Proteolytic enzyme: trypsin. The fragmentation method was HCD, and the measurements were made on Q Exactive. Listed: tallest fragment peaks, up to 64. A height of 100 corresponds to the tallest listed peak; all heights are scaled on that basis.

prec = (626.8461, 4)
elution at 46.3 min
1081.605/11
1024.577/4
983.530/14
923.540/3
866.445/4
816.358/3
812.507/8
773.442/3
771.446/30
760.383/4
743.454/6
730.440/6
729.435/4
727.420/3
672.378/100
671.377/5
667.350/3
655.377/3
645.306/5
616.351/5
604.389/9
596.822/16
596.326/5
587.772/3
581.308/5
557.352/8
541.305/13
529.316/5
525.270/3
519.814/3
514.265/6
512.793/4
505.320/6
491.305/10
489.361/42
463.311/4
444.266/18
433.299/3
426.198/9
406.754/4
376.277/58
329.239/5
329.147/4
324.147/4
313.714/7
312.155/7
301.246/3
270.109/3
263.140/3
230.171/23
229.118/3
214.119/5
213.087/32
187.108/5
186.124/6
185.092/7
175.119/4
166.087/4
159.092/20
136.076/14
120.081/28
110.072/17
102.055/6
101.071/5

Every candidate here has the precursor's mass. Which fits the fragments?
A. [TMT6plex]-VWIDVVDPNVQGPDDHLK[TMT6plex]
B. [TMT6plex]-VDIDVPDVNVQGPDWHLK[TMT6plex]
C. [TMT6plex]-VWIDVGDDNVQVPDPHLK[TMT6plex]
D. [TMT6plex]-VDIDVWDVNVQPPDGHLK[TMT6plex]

B = [TMT6plex]-VDIDVPDVNVQGPDWHLK[TMT6plex]. Matched fragment ions of the b and y series: 4 for A, 15 for B, 4 for C and 8 for D.

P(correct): 99%
Fragment assignments: 376.277 = y1 +K[TMT6plex] | 489.361 = y2 +L | 313.714 = y3^2 +H | 812.507 = y4 +W | 406.754 = y4^2 | 1024.577 = y6 +PD | 512.793 = y6^2 | 1081.605 = y7 +G | 541.305 = y7^2 | 329.239 = b1 +[TMT6plex]-V | 444.266 = b2 +D | 557.352 = b3 +I | 672.378 = b4 +D | 771.446 = b5 +V | 983.530 = b7 +PD | 596.326 = y8-18^2 | 596.822 = y8-17^2 | 301.246 = a1 | 743.454 = a5 | 185.092 = internal PD-28 | 186.124 = internal VN-28 | 213.087 = internal PD | 214.119 = internal VN | 229.118 = internal DI | 270.109 = internal GPD | 312.155 = internal DVP | 324.147 = internal WH | 329.147 = internal DVN | 426.198 = internal PDVN | 525.270 = internal PDVNV | 101.071 = immonium Q | 110.072 = immonium H | 159.092 = immonium W | 230.171 = cleaved tag